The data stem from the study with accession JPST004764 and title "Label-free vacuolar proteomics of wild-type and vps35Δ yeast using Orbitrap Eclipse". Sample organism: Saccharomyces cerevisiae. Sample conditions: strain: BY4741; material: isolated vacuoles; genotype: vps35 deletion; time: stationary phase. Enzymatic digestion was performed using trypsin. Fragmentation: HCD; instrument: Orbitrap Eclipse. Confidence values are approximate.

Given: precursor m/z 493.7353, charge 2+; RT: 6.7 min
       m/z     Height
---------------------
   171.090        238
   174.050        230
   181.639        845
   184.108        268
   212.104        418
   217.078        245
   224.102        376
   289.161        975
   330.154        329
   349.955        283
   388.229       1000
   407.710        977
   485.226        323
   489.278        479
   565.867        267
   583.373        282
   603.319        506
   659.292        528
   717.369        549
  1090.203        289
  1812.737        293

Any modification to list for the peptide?
Nope.

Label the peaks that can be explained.
184.108 internal-PN-CO
212.104 internal-PN
289.161 y(3)
388.229 y(4)
407.710 y(8)²⁺
485.226 parent-NH3²⁺
489.278 y(5)
603.319 y(6)
717.369 y(7)

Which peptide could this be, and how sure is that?
DGPNNTVGGR
Confidence: very strong
Other possibilities: -

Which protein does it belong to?
Uncharacterized protein YHR097C (YHR097C, P38809), residues 174 to 183.

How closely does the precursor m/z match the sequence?
From the calculated m/z, 493.7361, an error of -1.7 ppm follows.

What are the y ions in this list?
y3, y4, y5, y6, y7 and y8.